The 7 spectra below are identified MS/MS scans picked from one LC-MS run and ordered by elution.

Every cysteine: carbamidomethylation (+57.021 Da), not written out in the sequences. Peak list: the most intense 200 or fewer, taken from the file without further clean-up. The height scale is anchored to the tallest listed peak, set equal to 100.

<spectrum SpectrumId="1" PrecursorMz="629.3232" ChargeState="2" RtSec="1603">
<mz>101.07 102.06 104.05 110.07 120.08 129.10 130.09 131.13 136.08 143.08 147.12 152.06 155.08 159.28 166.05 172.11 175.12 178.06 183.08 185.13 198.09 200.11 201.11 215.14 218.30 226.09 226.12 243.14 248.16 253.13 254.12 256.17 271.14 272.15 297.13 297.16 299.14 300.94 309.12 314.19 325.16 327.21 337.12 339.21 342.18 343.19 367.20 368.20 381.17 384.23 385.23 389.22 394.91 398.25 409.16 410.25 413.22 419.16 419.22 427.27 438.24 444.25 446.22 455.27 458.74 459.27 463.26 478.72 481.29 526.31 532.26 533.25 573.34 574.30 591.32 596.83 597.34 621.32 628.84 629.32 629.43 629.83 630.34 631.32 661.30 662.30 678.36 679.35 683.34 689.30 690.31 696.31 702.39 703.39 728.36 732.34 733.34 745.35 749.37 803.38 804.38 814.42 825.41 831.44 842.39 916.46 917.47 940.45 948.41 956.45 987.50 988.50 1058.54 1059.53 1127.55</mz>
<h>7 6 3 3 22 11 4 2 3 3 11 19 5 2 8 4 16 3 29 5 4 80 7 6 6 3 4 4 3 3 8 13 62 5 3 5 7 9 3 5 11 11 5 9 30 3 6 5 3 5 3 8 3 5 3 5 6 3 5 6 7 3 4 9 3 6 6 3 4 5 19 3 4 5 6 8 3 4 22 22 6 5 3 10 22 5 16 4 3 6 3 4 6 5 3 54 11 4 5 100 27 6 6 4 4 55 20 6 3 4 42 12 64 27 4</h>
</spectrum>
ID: AQAALAAENNER
Estimated confidence: very strong
Peak labels:
803.38: y7
200.11: b2
1058.54: y10
271.14: b3
916.46: y8
732.34: y6
987.50: y9
342.18: b4
183.08: b2-NH3
804.38: y7 isotope
1059.53: y10 isotope
661.30: y5
629.32: precursor 2+
917.47: y8 isotope
532.26: y4
175.12: y1
256.17: internal-AAL
988.50: y9 isotope
733.34: y6 isotope
325.16: b4-NH3
327.21: internal-AALA
455.27: b5
254.12: b3-NH3
101.07: Imm-Q
438.24: b5-NH3
201.11: b2 isotope
102.06: Imm-E
427.27: a5
629.83: precursor 2+ isotope
272.15: b3 isotope
384.23: internal-QAAL
526.31: b6
314.19: a4
185.13: internal-AL
662.30: y5 isotope
172.11: a2
597.34: b7
458.74: y8 2+
143.08: internal-AA
253.13: b3-H2O
343.19: b4 isotope

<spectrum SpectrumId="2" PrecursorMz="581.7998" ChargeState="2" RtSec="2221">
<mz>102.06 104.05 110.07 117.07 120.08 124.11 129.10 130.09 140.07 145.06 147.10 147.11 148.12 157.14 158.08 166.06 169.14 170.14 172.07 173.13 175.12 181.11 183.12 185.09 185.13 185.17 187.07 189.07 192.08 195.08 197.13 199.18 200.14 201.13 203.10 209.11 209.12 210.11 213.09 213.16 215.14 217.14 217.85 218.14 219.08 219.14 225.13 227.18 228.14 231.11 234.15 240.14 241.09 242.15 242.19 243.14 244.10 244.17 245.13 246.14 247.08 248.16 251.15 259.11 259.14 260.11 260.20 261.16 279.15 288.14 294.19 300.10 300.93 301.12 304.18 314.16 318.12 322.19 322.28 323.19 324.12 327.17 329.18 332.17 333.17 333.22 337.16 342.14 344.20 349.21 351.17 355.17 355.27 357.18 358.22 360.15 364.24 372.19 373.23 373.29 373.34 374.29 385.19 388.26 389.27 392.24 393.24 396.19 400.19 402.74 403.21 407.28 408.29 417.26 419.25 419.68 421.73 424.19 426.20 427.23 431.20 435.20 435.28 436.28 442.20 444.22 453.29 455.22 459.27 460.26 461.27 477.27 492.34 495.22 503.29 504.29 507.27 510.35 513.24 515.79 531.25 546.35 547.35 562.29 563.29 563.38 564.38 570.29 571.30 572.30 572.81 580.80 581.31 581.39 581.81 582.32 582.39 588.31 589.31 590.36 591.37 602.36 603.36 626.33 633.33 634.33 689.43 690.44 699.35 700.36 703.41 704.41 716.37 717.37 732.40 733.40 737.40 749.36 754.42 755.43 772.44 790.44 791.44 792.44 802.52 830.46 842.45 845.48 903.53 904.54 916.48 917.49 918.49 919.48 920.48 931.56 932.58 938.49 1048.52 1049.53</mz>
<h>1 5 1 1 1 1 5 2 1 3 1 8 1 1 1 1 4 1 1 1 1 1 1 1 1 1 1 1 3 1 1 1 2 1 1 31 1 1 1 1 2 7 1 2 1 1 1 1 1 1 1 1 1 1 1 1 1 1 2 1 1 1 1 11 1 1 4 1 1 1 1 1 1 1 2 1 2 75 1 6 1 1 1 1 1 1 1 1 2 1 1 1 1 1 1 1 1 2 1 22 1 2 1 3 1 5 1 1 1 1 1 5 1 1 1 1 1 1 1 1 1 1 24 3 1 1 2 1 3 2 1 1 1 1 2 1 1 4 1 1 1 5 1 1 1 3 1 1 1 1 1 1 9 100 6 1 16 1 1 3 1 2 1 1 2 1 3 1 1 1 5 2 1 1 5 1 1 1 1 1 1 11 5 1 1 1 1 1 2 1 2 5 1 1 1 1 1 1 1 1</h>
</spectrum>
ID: ADMIVANDVSK
Estimated confidence: strong
Peak labels:
147.11: y1
129.10: y1-H2O
104.05: Imm-M
732.40: y7
633.33: y6
318.12: b3
130.09: y1-NH3
845.48: y8
733.40: y7 isotope
234.15: y2
187.07: b2
562.29: y5
333.22: y3
634.33: y6 isotope
431.20: b4
148.12: y1 isotope
300.10: b3-H2O
403.21: a4
Likely interfering peptide: ETEIVIQTTK (2+), giving y2 248.16, y3 349.21, b3 360.15, y4 477.27, b5 572.30, y5 590.36, y6 689.43, y7 802.52, y8 931.56

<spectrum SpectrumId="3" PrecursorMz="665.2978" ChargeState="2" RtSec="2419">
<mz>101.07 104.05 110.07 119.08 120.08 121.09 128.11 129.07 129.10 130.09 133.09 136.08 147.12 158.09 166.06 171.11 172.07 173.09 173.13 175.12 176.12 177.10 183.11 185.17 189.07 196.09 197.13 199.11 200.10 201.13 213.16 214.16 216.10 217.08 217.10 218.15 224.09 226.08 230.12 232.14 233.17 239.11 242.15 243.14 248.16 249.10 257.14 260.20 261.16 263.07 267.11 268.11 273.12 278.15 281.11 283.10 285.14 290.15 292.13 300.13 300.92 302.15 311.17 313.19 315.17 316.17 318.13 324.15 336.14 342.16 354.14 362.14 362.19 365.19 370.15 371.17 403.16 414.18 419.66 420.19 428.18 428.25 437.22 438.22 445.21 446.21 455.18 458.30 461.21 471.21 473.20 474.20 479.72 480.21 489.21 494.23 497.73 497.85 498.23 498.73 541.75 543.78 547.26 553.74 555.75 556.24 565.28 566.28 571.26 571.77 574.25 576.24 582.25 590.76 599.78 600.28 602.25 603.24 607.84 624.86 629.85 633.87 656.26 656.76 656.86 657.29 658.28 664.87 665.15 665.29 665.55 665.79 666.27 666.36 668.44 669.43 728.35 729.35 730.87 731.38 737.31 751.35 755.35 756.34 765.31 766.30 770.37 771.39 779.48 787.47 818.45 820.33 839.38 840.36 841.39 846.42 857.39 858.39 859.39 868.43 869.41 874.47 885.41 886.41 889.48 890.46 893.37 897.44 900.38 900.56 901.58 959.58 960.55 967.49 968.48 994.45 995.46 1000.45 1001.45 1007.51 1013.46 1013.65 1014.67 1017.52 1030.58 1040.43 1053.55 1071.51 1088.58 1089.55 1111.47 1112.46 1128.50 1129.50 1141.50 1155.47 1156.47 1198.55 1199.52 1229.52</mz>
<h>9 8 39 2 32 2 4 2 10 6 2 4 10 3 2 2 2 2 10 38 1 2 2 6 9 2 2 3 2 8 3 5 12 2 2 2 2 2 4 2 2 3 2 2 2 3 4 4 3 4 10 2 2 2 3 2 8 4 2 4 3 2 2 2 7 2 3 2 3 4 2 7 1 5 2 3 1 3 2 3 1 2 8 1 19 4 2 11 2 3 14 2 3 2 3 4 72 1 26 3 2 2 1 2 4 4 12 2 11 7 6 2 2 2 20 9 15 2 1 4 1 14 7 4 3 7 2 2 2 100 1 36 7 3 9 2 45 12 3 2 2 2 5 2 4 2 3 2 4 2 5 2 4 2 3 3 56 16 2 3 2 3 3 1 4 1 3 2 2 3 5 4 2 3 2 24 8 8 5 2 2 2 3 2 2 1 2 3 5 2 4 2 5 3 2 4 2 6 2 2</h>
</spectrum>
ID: MGFHEYQFDR
Estimated confidence: very strong
Peak labels:
497.73: y7 2+
857.39: y6
728.35: y5
110.07: Imm-H
175.12: y1
120.08: Imm-F
498.23: y7 2+ isotope
994.45: y7
599.78: y9 2+
445.21: a4
858.39: y6 isotope
602.25: b5
473.20: b4
565.28: y4
729.35: y5 isotope
571.26: y8 2+
267.11: internal-HE
189.07: b2
101.07: Imm-Q
600.28: y9 2+ isotope
104.05: Imm-M
995.46: y7 isotope
285.14: internal-FH
437.22: y3
571.77: y8 2+ isotope
574.25: a5
1198.55: y9
765.31: b6
290.15: y2
136.08: Imm-Y
446.21: a4 isotope
257.14: internal-FH-CO
839.38: y6-H2O
342.16: internal-GFH
1155.47: b9
336.14: b3
249.10: internal-HE-H2O
893.37: b7
489.21: y7-NH3 2+
471.21: internal-GFHE
158.09: y1-NH3
318.13: b3-H2O
414.18: internal-FHE
273.12: y2-NH3
121.09: Imm-F isotope
840.36: y6-NH3
859.39: y6 2nd isotope
292.13: internal-YQ
438.22: y3 isotope
176.12: y1 isotope
Likely interfering peptide: VTQDDLYESMK (2+), giving y1 147.12, b2 201.13, y2 278.15, y3 365.19, y4 494.23, y7 885.41, y8 1000.45, y9 1128.50

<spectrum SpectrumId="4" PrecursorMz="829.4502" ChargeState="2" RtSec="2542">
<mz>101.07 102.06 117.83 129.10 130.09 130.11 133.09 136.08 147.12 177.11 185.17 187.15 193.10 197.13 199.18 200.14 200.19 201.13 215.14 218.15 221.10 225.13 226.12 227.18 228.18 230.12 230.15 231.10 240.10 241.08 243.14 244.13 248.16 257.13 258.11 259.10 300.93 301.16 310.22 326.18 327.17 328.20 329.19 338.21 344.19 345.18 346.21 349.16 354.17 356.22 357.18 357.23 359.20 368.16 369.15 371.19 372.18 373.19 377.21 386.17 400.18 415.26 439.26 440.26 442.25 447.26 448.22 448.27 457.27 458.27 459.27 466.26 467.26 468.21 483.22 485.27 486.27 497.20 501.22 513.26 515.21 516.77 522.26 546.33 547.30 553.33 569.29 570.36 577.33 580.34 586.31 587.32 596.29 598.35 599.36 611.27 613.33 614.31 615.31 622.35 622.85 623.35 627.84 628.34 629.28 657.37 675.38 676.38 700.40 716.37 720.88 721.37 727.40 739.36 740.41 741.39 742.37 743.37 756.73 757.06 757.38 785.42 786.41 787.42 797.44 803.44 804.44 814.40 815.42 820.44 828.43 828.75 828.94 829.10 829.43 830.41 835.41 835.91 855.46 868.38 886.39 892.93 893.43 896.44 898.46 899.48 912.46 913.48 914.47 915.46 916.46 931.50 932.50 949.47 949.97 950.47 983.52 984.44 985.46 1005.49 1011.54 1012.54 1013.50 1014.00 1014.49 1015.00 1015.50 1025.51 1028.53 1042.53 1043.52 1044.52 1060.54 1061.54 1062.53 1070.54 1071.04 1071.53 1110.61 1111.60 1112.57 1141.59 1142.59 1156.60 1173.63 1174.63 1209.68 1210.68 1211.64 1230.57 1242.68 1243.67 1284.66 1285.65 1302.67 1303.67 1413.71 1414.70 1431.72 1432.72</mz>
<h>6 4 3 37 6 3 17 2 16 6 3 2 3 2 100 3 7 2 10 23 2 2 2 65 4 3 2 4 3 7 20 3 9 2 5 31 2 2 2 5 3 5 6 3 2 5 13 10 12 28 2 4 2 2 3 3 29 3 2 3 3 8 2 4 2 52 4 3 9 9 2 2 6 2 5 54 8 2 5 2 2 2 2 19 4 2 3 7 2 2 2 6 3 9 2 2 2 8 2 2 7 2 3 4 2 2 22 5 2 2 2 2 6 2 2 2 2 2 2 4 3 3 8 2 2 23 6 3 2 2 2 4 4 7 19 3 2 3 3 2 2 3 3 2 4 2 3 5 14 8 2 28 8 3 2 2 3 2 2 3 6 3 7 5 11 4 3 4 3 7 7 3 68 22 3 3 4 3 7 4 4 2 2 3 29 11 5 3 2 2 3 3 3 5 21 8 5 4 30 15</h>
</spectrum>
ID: LIEEIEQQEVTQAK
Estimated confidence: very strong
Peak labels:
199.18: a2
1060.54: y9
227.18: b2
485.27: b4
447.26: y4
129.10: y1-H2O
259.10: internal-EE
1431.72: y12
1173.63: y10
372.18: internal-IEE
356.22: b3
931.50: y8
803.44: y7
218.15: y2
1061.54: y9 isotope
675.38: y6
1302.67: y11
243.14: internal-IE
546.33: y5
147.12: y1
1432.72: y12 isotope
914.47: y8-NH3
346.21: y3
354.17: internal-IEE-H2O
1174.63: y10 isotope
215.14: internal-IE-CO
598.35: b5
457.27: a4
1303.67: y11 isotope
786.41: y7-NH3
486.27: b4 isotope
932.50: y8 isotope
1042.53: y9-H2O
200.19: a2 isotope
241.08: internal-EE-H2O
329.19: y3-NH3
587.32: y10 2+
130.09: y1-NH3
727.40: b6
804.44: y7 isotope
467.26: b4-H2O
101.07: Imm-Q
913.48: y8-H2O
258.11: internal-EQ
501.22: internal-EEIE
328.20: y3-H2O
676.38: y6 isotope
1285.65: y11-NH3
1413.71: y12-H2O
228.18: b2 isotope
231.10: internal-EE-CO
1414.70: y12-NH3
1112.57: b9
357.23: b3 isotope
102.06: Imm-E
983.52: b8
1284.66: y11-H2O
200.14: y2-H2O
1156.60: y10-NH3
855.46: b7
373.19: internal-IEE isotope
386.17: internal-EQQ
230.12: internal-TQ
240.10: internal-EQ-H2O
130.11: y1-H2O isotope
338.21: b3-H2O
368.16: internal-EQQ-H2O
657.37: y6-H2O
599.36: b5 isotope
466.26: y8 2+
257.13: internal-QQ
301.16: internal-TQA
515.21: internal-EQQE
1211.64: b10
580.34: b5-H2O
225.13: internal-IE-H2O
787.42: y7-NH3 isotope
522.26: y9-NH3 2+
357.18: internal-QEV
201.13: y2-NH3
716.37: y12 2+
820.44: precursor-H2O 2+
Likely interfering peptide: GYQVVVVDNLQTGHK (2+), giving b2 221.10, b3 349.16, y4 442.25, b4 448.22, y7 797.44, y8 912.46, y9 1011.54, y10 1110.61, y11 1209.68

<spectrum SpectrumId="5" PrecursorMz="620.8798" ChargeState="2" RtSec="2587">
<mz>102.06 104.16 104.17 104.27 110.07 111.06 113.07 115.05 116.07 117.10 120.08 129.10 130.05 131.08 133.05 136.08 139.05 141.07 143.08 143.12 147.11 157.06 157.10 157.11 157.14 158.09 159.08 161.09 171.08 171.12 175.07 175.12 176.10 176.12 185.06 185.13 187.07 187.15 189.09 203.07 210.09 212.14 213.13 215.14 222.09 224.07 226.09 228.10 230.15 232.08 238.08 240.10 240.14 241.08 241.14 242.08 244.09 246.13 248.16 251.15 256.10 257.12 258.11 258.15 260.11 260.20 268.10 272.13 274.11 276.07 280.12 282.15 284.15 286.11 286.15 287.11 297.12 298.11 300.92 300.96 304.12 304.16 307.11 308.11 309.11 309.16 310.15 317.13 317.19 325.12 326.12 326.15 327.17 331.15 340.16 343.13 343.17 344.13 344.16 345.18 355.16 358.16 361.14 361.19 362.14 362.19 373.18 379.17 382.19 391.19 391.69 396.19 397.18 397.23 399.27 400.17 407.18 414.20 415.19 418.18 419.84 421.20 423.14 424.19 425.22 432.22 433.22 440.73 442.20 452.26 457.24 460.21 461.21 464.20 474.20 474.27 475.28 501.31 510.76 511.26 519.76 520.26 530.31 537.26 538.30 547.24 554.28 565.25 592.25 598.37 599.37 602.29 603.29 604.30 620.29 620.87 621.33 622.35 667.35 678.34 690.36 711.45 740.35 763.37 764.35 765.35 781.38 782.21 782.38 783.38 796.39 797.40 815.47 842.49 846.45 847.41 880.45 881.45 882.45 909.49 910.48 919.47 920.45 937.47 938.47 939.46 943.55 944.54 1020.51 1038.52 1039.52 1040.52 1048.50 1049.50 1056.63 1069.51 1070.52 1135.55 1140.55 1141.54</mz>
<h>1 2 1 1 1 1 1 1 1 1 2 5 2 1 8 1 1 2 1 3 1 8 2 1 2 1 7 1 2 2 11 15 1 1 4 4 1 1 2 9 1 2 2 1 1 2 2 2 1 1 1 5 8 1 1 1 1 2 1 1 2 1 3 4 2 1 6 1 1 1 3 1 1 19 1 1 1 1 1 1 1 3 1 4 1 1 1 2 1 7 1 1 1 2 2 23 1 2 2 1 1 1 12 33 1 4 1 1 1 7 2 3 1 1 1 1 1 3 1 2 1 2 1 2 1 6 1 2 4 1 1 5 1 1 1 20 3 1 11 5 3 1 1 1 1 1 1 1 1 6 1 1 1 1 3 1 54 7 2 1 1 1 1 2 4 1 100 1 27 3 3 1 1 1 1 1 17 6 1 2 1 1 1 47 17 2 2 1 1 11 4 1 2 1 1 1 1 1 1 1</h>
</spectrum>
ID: IALTMLPPEKK
Estimated confidence: strong
Peak labels:
598.37: y5
129.10: y1-H2O
185.13: b2
943.55: y8
157.14: a2
147.11: y1
842.49: y7
711.45: y6
944.54: y8 isotope
599.37: y5 isotope
1056.63: y9
501.31: y4
102.06: Imm-E
399.27: b4
530.31: b5
Likely interfering peptide: DSTGVCFIGER (2+), giving y1 175.12, b2 203.07, b3 304.12, y2 304.16, b4 361.14, y3 361.19, b5 460.21, y4 474.27, y6 781.38, y7 880.45, y8 937.47, y9 1038.52

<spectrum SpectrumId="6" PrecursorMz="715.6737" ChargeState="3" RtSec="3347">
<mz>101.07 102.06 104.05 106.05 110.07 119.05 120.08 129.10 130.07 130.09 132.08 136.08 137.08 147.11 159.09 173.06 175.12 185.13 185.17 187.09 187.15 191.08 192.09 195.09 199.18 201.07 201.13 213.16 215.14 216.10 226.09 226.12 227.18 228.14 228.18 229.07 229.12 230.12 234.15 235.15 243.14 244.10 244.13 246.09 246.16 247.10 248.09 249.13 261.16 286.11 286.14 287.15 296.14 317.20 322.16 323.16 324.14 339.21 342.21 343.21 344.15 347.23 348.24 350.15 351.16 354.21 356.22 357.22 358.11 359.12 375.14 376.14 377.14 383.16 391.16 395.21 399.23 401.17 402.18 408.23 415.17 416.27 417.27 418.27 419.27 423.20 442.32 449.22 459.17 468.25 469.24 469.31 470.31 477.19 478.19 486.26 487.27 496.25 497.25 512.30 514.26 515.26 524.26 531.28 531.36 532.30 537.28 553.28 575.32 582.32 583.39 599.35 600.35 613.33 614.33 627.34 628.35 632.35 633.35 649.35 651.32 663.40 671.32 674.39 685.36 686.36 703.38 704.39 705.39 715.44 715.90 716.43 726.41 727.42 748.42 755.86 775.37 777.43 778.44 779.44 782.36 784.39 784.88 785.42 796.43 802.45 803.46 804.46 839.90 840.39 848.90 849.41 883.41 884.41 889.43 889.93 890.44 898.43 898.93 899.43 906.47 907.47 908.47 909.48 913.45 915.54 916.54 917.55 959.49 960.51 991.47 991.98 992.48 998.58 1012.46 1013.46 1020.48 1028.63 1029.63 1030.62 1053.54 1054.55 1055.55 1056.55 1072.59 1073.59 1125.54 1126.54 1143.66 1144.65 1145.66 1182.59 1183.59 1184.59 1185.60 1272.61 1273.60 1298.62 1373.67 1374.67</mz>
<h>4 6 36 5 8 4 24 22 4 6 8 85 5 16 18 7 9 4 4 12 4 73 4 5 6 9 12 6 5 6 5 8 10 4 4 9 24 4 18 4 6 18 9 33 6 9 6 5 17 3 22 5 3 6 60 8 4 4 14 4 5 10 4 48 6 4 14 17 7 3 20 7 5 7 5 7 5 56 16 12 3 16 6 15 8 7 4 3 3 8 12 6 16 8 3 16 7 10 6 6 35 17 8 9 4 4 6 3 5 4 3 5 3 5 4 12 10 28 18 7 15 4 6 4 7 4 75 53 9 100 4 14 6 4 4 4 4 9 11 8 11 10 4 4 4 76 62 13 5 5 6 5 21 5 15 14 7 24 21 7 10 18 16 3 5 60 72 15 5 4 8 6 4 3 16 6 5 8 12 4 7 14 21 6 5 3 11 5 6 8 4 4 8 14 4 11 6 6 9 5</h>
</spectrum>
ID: YWVEGHTFLETMNEFNK
Estimated confidence: very strong
Peak labels:
136.08: Imm-Y
322.16: a2
350.15: b2
104.05: Imm-M
120.08: Imm-F
898.43: y15 2+
129.10: y1-H2O
898.93: y15 2+ isotope
883.41: y7
375.14: internal-MNE
159.09: Imm-W
261.16: y2
147.11: y1
1012.46: y8
889.43: y15-H2O 2+
651.32: y5
889.93: y15-H2O 2+ isotope
408.23: y3
1125.54: y9
1272.61: y10
782.36: y6
1373.67: y11
244.13: y2-NH3
110.07: Imm-H
991.47: y16 2+
323.16: a2 isotope
423.20: internal-VEGH
376.14: internal-MNE isotope
890.44: y15-H2O 2+ 2nd isotope
899.43: y15 2+ 2nd isotope
848.90: y14 2+
130.09: y1-NH3
102.06: Imm-E
351.16: b2 isotope
1013.46: y8 isotope
1273.60: y10 isotope
537.28: y4
991.98: y16 2+ isotope
884.41: y7 isotope
839.90: y14-H2O 2+
840.39: y14-H2O 2+ isotope
1126.54: y9 isotope
137.08: Imm-Y isotope
1374.67: y11 isotope
849.41: y14 2+ isotope
1020.48: b8
775.37: y13-H2O 2+
992.48: a8
324.14: internal-EGH
755.86: y12 2+
296.14: internal-GHT
449.22: b3
Likely interfering peptide: GDLDILVATDVAAR (2+), giving b2 173.06, y1 175.12, y2 246.16, b3 286.14, y3 317.20, b4 401.17, y4 416.27, b5 514.26, b6 627.34, y6 632.35, y7 703.38, b7 726.41, y8 802.45, y9 915.54, y10 1028.63, y11 1143.66

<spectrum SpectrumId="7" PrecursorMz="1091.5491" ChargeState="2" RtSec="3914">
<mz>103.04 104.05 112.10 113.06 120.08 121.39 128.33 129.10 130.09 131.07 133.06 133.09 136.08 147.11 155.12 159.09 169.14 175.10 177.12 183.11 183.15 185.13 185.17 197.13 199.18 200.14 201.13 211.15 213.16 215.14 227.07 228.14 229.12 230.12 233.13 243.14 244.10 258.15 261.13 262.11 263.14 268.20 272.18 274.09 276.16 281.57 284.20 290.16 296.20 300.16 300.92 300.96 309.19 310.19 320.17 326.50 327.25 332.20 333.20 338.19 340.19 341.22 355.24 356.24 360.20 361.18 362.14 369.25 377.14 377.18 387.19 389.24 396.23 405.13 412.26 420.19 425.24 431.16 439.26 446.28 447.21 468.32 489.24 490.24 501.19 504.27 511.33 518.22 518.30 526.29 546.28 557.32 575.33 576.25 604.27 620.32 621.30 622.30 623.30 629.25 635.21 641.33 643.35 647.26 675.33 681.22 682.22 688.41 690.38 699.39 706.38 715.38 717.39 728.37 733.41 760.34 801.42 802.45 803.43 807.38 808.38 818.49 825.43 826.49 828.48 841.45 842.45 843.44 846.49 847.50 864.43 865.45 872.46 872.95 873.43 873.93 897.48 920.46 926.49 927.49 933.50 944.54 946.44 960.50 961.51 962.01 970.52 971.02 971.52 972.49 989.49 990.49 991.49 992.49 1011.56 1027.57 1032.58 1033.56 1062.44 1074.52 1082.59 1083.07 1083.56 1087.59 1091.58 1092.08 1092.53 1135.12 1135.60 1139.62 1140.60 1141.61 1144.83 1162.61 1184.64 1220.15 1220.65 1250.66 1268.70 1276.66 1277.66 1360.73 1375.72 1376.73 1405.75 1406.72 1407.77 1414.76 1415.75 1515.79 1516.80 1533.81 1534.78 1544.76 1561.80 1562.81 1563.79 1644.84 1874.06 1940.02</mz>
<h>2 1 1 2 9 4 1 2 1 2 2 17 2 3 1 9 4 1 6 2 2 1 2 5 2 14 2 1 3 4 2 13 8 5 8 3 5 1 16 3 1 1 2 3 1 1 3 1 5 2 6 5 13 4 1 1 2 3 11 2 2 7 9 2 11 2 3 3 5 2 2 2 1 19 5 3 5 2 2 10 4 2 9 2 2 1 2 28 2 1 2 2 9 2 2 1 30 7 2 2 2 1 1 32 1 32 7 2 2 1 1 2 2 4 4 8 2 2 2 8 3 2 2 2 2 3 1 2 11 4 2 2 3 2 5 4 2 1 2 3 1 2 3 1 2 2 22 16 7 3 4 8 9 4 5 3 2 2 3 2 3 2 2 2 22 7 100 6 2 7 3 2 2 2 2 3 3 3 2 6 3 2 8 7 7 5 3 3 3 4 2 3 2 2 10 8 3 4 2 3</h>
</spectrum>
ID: HSLPNALIWEDVWPYVEN
Estimated confidence: strong
Peak labels:
621.30: y5
846.49: b8
1561.80: b13
159.09: Imm-W
807.38: y6
1562.81: b13 isotope
1375.72: b12
622.30: y5 isotope
1376.73: b12 isotope
1276.66: b11
244.10: y2-H2O
847.50: b8 isotope
733.41: b7
1277.66: b11 isotope
808.38: y6 isotope
1533.81: a13
262.11: y2
338.19: b3
604.27: y5-NH3
133.06: y1
361.18: y3
828.48: b8-H2O
623.30: y5 2nd isotope
136.08: Imm-Y
1032.58: b9
1544.76: b13-NH3
620.32: b6
320.17: b3-H2O

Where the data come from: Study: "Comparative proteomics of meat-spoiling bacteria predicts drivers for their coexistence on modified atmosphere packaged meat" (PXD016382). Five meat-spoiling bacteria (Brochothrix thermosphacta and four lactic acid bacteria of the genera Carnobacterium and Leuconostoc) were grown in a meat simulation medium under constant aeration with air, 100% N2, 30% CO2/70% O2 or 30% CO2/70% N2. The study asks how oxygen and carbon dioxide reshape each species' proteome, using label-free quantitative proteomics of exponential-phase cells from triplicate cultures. Experimental condition: material: bacterial cells; medium: meat simulation medium; time: exponential growth phase. Enzyme: trypsin. Recorded with HCD fragmentation (instrument: Q Exactive HF-X).